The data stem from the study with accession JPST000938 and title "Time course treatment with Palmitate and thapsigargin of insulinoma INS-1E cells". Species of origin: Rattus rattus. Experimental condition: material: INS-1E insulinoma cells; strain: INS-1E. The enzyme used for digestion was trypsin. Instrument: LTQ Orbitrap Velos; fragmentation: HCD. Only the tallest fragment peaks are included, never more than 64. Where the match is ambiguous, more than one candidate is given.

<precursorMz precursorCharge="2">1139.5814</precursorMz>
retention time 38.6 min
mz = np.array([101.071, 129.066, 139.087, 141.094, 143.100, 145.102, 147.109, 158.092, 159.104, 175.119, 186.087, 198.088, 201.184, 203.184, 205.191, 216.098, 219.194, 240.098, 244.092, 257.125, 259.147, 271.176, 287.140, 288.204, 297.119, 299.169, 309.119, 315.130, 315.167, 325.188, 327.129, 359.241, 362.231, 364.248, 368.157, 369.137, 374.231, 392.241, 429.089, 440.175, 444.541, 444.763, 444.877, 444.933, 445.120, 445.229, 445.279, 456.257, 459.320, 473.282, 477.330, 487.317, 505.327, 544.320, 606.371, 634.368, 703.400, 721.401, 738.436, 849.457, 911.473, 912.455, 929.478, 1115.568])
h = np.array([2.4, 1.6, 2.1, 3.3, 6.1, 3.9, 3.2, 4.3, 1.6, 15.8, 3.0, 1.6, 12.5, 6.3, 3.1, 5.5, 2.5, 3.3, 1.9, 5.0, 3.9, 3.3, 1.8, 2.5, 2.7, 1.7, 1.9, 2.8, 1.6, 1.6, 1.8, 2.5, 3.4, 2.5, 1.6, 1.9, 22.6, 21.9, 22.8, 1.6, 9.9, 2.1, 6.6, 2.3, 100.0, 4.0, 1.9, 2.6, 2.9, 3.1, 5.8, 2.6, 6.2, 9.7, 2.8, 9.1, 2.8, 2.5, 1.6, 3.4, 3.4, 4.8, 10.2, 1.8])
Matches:
- (+304.21)-SLESQSQVADQQEANALR 0.99
Theoretical neutral mass: 2277.1504 Da; Precursor mass error: -0.9 ppm; Explained intensity: 34%; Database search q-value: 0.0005; From protein: Poly [ADP-ribose] polymerase (Parp10, A0A8I6AH37); Observed mass: 2277.148 Da
Peak labels:
101.071	imm(Q)
158.092	y1-NH3
175.119	y1
257.125	int. ANA
271.176	y2-NH3
288.204	y2
299.169	int. QVA
315.130	int. ADQ
315.167	int. SQV
359.241	y3
364.248	a1
392.241	b1
456.257	y4-NH3
473.282	y4
477.330	a2
487.317	b2-H2O
505.327	b2
544.320	y5
606.371	a3
634.368	b3
703.400	b4-H2O
721.401	b4
849.457	b5
911.473	y8-H2O
912.455	y8-NH3
929.478	y8